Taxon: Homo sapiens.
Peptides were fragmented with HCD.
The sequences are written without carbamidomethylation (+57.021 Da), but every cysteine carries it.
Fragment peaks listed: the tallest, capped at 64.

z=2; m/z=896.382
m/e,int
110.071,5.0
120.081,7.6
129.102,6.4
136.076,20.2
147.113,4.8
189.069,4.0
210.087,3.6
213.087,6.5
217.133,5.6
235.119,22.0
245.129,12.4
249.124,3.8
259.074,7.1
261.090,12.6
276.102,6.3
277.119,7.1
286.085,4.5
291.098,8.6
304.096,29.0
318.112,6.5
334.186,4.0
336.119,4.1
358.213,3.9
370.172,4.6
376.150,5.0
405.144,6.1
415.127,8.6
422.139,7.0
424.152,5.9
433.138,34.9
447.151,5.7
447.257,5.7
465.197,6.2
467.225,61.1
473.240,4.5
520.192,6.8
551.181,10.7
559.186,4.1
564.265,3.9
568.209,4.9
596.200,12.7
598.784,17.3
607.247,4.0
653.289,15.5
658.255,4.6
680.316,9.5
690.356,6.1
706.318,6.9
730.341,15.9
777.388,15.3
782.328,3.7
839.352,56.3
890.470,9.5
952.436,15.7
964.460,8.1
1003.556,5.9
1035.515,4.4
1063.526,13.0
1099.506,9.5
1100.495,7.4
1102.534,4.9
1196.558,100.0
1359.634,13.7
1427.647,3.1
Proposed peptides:
- DGMEYPFIGEGEPHVD, confident
From protein: DnaJ homolog subfamily B member 11 (DNAJB11, Q9UBS4) | Precursor neutral mass: 1790.749 Da
Peaks accounted for: 110.071 (imm(H)), 120.081 (imm(F)), 136.076 (imm(Y)), 189.069 (internal GM), 217.133 (internal PF-CO), 235.119 (internal PH), 245.129 (internal PF), 261.090 (internal ME), 276.102 (a3), 286.085 (b3-H2O), 304.096 (b3), 318.112 (internal GME), 334.186 (internal PHV), 358.213 (internal PFI), 370.172 (y3), 405.144 (a4), 415.127 (b4-H2O), 424.152 (internal MEY), 433.138 (b4), 467.225 (y4), 568.209 (a5), 596.200 (b5), 598.784 (y11^2), 653.289 (y6), 680.316 (y12^2), 782.328 (y7), 839.352 (y8), 952.436 (y9), 1099.506 (y10), 1196.558 (y11), 1359.634 (y12)